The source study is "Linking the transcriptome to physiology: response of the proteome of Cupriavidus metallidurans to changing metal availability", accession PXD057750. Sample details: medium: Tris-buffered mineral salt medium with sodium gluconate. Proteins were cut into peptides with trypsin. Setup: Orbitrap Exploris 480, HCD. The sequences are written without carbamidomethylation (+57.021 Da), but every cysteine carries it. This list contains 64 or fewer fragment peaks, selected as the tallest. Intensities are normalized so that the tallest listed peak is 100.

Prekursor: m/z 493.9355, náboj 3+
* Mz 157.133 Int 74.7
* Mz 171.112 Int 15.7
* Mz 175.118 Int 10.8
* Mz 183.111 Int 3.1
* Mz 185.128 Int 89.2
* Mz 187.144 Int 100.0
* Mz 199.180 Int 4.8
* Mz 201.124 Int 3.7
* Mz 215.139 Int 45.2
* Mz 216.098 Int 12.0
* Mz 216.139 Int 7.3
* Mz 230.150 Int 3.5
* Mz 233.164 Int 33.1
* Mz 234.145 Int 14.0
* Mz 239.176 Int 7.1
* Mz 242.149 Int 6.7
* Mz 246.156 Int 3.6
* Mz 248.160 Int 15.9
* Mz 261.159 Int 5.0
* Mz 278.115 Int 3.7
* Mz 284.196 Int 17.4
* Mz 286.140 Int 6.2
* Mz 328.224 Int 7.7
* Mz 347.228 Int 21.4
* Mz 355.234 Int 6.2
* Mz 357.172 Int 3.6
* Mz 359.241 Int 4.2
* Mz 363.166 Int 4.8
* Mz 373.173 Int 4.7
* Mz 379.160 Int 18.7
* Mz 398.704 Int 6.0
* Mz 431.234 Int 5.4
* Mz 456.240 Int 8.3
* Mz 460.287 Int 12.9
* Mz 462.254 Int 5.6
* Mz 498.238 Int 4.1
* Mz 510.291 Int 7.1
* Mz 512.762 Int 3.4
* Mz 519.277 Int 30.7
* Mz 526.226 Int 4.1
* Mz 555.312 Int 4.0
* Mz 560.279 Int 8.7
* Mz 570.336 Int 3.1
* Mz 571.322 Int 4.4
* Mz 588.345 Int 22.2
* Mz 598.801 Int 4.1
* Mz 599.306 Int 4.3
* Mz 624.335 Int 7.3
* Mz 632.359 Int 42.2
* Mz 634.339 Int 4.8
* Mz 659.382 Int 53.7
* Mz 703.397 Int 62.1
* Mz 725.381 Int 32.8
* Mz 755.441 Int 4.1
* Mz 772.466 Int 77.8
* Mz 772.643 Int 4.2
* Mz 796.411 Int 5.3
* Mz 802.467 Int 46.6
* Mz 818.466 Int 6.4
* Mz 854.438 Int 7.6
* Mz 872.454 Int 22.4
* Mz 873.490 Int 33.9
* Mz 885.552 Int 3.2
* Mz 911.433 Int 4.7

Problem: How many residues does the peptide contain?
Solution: Its length is 15 residues.

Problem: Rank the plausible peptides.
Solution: ALVTALDHVEAGGAR (prob. 0.99)

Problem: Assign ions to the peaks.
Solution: 175.12 -> y1, 246.16 -> y2, 431.23 -> y5, 560.28 -> y6, 796.41 -> y8, 398.70 -> y8 2+, 911.43 -> y9, 512.76 -> y10 2+, 598.80 -> y12 2+, 185.13 -> b2, 284.20 -> b3, 157.13 -> a2, 599.31 -> y12 2+ isotope
Likely also present: IAVAIGDVTK/2 at m/z 493.80, with 248.16 -> y2, 347.23 -> y3, 355.23 -> b4, 462.25 -> y4, 519.28 -> y5, 632.36 -> y6, 703.40 -> y7, 802.47 -> y8